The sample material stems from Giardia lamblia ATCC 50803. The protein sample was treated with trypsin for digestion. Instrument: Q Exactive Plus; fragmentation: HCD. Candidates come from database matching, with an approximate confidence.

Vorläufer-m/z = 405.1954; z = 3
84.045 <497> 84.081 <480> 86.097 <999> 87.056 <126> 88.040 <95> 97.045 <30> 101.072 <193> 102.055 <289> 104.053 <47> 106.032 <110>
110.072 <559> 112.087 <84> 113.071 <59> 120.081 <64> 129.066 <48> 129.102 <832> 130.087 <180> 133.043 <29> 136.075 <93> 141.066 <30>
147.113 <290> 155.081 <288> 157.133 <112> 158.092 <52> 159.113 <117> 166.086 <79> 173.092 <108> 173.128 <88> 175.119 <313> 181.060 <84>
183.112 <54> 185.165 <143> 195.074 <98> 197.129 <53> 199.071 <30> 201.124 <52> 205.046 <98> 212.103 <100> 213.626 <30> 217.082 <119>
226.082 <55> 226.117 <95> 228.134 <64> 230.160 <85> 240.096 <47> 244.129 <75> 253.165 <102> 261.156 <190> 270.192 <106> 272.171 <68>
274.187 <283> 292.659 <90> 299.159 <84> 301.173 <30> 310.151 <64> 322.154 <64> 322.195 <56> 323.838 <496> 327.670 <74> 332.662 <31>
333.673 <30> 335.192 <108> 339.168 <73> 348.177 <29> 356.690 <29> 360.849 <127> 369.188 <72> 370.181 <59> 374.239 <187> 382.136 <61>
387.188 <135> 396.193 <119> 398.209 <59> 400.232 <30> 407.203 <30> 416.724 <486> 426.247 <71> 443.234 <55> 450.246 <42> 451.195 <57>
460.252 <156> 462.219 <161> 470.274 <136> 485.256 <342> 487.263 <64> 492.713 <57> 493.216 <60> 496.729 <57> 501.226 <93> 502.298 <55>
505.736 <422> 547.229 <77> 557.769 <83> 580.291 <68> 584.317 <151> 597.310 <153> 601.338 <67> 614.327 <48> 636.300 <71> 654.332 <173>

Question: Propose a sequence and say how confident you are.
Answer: DEHYSRPGPR
Reliability: almost certain, 99%
Lower-ranked matches: none close

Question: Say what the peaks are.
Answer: 110.072: immonium H | 84.045: immonium E-18 | 323.838: y8^3 | 416.724: y7^2 | 485.256: y8^2 | 175.119: y1 | 102.055: immonium E | 217.082: a2 | 335.192: y6^2 | 88.040: a1 | 136.075: immonium Y | 112.087: immonium R-17 | 426.247: y4 | 272.171: y2 | 382.136: b3 | 158.092: y1-17 | 213.626: y4^2